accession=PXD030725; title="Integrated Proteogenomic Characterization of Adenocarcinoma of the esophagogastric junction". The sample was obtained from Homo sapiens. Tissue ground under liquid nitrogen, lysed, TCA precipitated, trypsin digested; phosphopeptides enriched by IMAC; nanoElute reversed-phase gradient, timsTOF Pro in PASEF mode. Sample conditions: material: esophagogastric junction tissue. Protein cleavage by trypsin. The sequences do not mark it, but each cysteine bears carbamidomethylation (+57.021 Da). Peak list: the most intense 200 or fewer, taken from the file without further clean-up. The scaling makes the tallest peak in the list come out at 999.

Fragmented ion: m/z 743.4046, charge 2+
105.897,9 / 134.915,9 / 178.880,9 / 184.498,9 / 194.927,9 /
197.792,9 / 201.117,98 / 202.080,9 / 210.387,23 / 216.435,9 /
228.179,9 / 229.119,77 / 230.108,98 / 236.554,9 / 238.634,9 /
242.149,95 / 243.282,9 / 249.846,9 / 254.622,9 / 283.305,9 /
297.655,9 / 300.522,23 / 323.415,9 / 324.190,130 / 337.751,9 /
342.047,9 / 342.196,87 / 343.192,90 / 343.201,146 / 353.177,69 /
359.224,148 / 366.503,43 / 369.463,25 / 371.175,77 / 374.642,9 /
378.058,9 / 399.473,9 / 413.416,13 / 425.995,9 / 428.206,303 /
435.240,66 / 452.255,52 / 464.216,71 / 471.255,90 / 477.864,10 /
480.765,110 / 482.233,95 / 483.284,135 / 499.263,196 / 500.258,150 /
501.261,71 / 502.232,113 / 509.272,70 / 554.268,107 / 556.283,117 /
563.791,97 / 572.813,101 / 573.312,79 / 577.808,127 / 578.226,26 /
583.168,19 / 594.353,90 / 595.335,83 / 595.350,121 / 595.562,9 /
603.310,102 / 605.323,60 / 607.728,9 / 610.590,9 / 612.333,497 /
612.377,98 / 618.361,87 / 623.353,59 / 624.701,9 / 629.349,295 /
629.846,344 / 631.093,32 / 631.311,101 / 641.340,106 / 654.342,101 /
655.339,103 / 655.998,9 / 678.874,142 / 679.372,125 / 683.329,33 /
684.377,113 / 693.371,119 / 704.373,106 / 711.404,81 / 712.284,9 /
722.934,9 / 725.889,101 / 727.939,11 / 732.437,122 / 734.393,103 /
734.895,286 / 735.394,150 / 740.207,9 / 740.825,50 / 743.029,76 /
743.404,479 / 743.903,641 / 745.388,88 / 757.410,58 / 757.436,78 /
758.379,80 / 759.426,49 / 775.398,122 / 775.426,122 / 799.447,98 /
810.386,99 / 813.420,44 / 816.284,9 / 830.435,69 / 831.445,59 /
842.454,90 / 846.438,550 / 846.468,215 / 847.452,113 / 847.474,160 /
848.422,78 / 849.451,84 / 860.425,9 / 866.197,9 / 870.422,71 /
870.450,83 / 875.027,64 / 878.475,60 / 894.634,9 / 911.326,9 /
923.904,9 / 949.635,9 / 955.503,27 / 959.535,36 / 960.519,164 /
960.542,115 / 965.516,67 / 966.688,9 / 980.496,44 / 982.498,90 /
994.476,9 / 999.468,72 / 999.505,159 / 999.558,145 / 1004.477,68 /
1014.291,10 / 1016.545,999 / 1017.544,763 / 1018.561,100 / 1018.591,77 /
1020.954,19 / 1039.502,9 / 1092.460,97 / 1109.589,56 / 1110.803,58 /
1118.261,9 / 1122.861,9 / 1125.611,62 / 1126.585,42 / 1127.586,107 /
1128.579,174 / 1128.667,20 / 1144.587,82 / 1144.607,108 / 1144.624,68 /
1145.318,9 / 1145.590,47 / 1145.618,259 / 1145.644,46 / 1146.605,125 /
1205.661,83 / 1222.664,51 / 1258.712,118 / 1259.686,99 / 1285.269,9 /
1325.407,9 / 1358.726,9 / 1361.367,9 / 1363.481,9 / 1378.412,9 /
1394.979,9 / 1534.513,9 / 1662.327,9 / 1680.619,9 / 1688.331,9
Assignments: y4 at 499.26, y5 +L at 612.33, y6 +Y at 775.40, y7 +A at 846.44, y8 +L at 959.54, y9 +G at 1016.55, y10 +Q at 1144.61, y10 2+ at 572.81, y11 2+ +L at 629.35, y12 2+ +V at 678.87, b2 +EV at 229.12, b3 +L at 342.20, b7 at 711.40, y4-NH3 at 482.23, y6-H2O at 757.41, y6-NH3 at 758.38, y8-H2O 2+ at 471.26, y9-NH3 at 999.51, y9-NH3 2+ at 500.26, y10-H2O at 1126.59, y10-NH3 at 1127.59, y10-H2O 2+ at 563.79, b3-H2O at 324.19, b4-H2O at 452.26, b5-H2O at 509.27, precursor-H2O 2+ at 734.39, precursor-NH3 2+ at 734.90, precursor 2+ at 743.40, int. GLA at 242.15, y10 2+ iso1 at 573.31, y11 2+ iso1 at 629.85, y12 2+ iso1 at 679.37, precursor-NH3 2+ iso1 at 735.39, precursor 2+ iso1 at 743.90, y9 iso1 at 1017.54
Peptide matches:
1. EVLQGLAYLHSQK (very strong)
Molecular formula: C67H108N18O20; Monoisotopic mass: 1484.7987 Da; Mass error: -2.7 ppm; Explained intensity: 46%; Protein: Mitogen-activated protein kinase kinase kinase kinase 1 (MAP4K1, Q92918)